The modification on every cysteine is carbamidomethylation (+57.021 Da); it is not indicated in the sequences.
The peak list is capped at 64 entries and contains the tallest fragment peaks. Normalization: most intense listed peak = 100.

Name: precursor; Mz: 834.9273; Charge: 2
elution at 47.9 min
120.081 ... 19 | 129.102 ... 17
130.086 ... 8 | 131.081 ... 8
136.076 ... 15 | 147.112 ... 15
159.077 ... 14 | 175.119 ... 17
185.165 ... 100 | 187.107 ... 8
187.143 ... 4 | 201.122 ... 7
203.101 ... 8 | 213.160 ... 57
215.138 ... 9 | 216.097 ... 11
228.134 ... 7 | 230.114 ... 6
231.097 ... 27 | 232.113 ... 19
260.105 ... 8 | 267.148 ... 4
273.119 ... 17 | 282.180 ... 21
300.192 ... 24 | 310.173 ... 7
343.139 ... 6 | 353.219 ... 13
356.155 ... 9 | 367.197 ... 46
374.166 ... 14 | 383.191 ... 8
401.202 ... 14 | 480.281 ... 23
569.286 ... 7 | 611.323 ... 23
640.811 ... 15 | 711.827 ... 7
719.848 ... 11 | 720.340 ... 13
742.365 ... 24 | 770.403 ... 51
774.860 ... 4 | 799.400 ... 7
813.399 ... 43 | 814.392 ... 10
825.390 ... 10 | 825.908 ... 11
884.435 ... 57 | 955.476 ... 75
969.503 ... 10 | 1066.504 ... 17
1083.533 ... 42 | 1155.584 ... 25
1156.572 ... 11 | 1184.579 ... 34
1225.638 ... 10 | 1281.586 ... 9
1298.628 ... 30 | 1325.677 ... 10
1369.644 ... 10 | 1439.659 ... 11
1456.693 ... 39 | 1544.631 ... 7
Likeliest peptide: LVSANTQAAAMMIGYK
P(correct): 99%
Chemical formula: C72H121N19O22S2 | Theoretical neutral mass: 1667.8375 Da | Intensity explained: 71% | Bonds covered: 14 of 15 | Source protein: Glucose-methanol-choline oxidoreductase N-terminal domain-containing protein (PSYICH_LOCUS9199, A0A9P0CQW4) | Organism: Psylliodes chrysocephalus
Assigned peaks: 185.17 [a2]; 955.48 [y9]; 213.16 [b2]; 884.44 [y8]; 367.20 [y3]; 813.40 [y7]; 1083.53 [y10]; 1456.69 [y14]; 1184.58 [y11]; 1298.63 [y12]; 742.37 [y6]; 300.19 [b3]; 611.32 [y5]; 480.28 [y4]; 282.18 [b3-H2O]; 1066.50 [y10-NH3]; 129.10 [y1-H2O]; 273.12 [internal-SAN]; 147.11 [y1]; 640.81 [y12-H2O++]; 136.08 [Imm-Y]; 374.17 [internal-SANT]; 159.08 [internal-SA]; 353.22 [b4-H2O]; 720.34 [y14-NH3++]; 216.10 [internal-NT]; 1439.66 [y14-NH3]; 719.85 [y14-H2O++]; 1281.59 [y12-NH3]; 130.09 [y1-NH3]; 131.08 [internal-SA-CO]; 187.11 [internal-VS]; 569.29 [b6-NH3]; 310.17 [y2]; 230.11 [internal-TQ]

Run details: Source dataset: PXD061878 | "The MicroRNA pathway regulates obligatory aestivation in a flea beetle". The sample was sourced from Psylliodes chrysocephalus. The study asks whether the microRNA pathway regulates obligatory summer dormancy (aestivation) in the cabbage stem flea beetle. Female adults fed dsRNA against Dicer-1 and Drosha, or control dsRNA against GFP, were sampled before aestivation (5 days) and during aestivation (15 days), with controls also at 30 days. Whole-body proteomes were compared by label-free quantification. Sample conditions: material: whole body, adult females (pool of 4). Digestion enzyme: trypsin. Instrument used: Q Exactive. Fragmentation used: HCD.